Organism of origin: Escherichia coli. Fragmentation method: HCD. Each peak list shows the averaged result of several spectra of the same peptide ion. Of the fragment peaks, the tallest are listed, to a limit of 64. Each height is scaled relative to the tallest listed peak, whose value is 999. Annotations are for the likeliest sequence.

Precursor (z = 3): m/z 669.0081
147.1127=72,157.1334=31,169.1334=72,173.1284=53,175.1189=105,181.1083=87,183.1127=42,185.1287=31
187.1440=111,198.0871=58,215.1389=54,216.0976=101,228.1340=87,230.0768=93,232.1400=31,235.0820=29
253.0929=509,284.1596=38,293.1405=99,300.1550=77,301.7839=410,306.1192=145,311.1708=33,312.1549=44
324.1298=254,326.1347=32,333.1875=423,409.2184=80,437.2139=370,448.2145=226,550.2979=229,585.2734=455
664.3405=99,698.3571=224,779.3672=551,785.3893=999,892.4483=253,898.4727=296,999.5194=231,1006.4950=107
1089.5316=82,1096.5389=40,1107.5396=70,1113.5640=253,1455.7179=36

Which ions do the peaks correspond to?
* 157.1334 = AI-CO internal
* 175.1189 = y1
* 185.1287 = AI internal
* 187.1440 = TI-CO internal
* 215.1389 = TI internal
* 216.0976 = y4-NH3 2+
* 228.1340 = LN internal
* 230.0768 = ND internal
* 232.1400 = y2
* 235.0820 = b2-H2O
* 253.0929 = b2
* 293.1405 = y5 2+
* 300.1550 = N(deam)AI internal
* 306.1192 = b3-H2O
* 324.1298 = b3
* 333.1875 = y3
* 409.2184 = a4
* 437.2139 = b4
* 448.2145 = y4
* 550.2979 = b5
* 585.2734 = y5
* 664.3405 = b6
* 698.3571 = y6
* 779.3672 = b7
* 785.3893 = y7
* 892.4483 = b8
* 898.4727 = y8
* 999.5194 = y9
* 1006.4950 = b9
* 1089.5316 = b10-H2O
* 1096.5389 = y10-NH3
* 1107.5396 = b10
* 1113.5640 = y10
* 1455.7179 = y13

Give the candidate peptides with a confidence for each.
HN(deam)AILNDLNTISIHDTGR
Certainty: very high, 99%
Other contenders: none found

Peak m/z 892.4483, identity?
m/z 892.4483, ion b8, the first 8 residues (HNAILNDL), charge 1+.